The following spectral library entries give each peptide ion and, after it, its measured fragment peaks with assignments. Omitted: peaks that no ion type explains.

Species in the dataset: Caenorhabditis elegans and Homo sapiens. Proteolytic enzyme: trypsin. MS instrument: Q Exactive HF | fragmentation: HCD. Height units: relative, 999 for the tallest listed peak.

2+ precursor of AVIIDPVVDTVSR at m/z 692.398
<112.087, 31> imm. R-NH3
<143.118, 306> a2
<158.092, 27> y1-NH3
<169.097, 144> int VS-H2O
<169.133, 96> int PV-CO
<171.113, 607> b2
<173.129, 104> int TV-CO
<175.119, 181> y1
<183.113, 51> int TV-H2O
<185.092, 67> int DP-CO
<185.165, 61> int VI-CO
<187.108, 73> int VS
<197.129, 122> int PV
<199.181, 215> int II-CO
<201.124, 127> int TV
<213.087, 61> int DP
<213.160, 39> int VI
<215.103, 53> int VD
<227.176, 107> int II
<229.119, 47> int ID
<262.150, 29> y2
<284.197, 447> b3
<312.155, 38> int DPV
<342.204, 159> int IID
<411.222, 37> int DPVV
<436.747, 111> y8^2+
<462.268, 159> y4
<494.258, 31> y9^2+
<577.295, 103> y5
<676.364, 110> y6
<872.485, 999> y8
<987.513, 386> y9
<1100.598, 227> y10
<1213.681, 52> y11
Match confidence: high, 99%

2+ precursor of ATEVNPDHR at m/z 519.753
<72.081, 217> imm. V
<74.061, 84> imm. T
<84.045, 99> imm. E-H2O
<87.056, 53> imm. N
<88.040, 98> imm. D
<102.055, 325> imm. E
<110.072, 391> imm. H
<112.087, 89> imm. R-NH3
<145.097, 254> a2
<155.082, 354> b2-H2O
<157.108, 63> y1-H2O
<158.092, 61> y1-NH3
<173.092, 260> b2
<175.119, 517> y1
<262.632, 72> y4^2+
<284.125, 385> b3-H2O
<311.140, 50> y5-NH3^2+
<312.178, 999> y2
<427.202, 51> y3
<506.243, 54> y4-H2O
<524.257, 360> y4
<638.301, 339> y5
<737.371, 195> y6
<866.409, 131> y7
Match confidence: high, 99%

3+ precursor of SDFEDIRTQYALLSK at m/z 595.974
<129.103, 705> y1-H2O
<130.086, 390> y1-NH3
<136.076, 753> imm. Y
<147.113, 634> y1
<175.072, 694> a2
<203.066, 663> b2
<216.134, 265> y2-H2O
<234.145, 999> y2
<347.229, 391> y3
<350.135, 73> b3
<392.144, 81> int DFE
<460.312, 105> y4
<540.314, 92> y9^2+
<654.370, 322> y11^2+
<709.885, 118> y12-H2O^2+
<718.895, 310> y12^2+
<792.422, 329> y13^2+
Match confidence: high, 99%

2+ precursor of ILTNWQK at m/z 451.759
<74.061, 21> imm. T
<84.045, 22> imm. Q-NH3
<84.081, 74> imm. K-NH3
<86.097, 999> imm. L/I
<87.056, 17> imm. N
<101.072, 35> imm. Q
<129.102, 93> y1-H2O
<130.086, 64> y1-NH3
<147.113, 109> y1
<159.091, 45> imm. W
<187.144, 13> int LT-CO
<197.129, 16> int LT-H2O
<199.181, 262> a2
<215.139, 24> int LT
<216.098, 51> int TN
<227.176, 50> b2
<257.162, 32> y2-H2O
<258.144, 48> y2-NH3
<275.171, 40> y2
<315.146, 26> int WQ
<329.184, 21> int LTN
<402.179, 29> int TNW
<461.253, 44> y3
<575.295, 13> y4
<676.343, 105> y5
<771.410, 10> y6-H2O
<789.426, 37> y6
Match confidence: high, 99%

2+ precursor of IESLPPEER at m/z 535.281
<84.045, 89> imm. E-H2O
<86.097, 999> imm. L/I
<102.056, 105> imm. E
<112.087, 42> imm. R-NH3
<158.092, 66> y1-NH3
<175.119, 419> y1
<215.139, 311> a2
<243.134, 273> b2
<304.163, 82> y2
<312.155, 153> b3-H2O
<314.159, 94> y5^2+
<330.166, 110> b3
<453.197, 25> int PPEE
<530.257, 63> y4
<610.282, 52> y5-NH3
<627.310, 446> y5
<827.429, 237> y7
<956.466, 61> y8
Match confidence: high, 99%

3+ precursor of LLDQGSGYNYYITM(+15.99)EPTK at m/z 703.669
<147.113, 999> y1
<199.181, 610> a2
<227.175, 354> b2
<229.117, 344> y4-NH3^2+
<308.124, 175> int SGY
<327.202, 200> y3-H2O
<342.204, 153> b3
<345.214, 893> y3
<456.242, 277> y4-H2O
<621.291, 208> y5
<722.342, 782> y6
<835.421, 866> y7
<934.482, 280> y8-CH4SO
<948.442, 197> b9
<998.477, 329> y8
<1111.501, 181> b10
Match confidence: high, 99%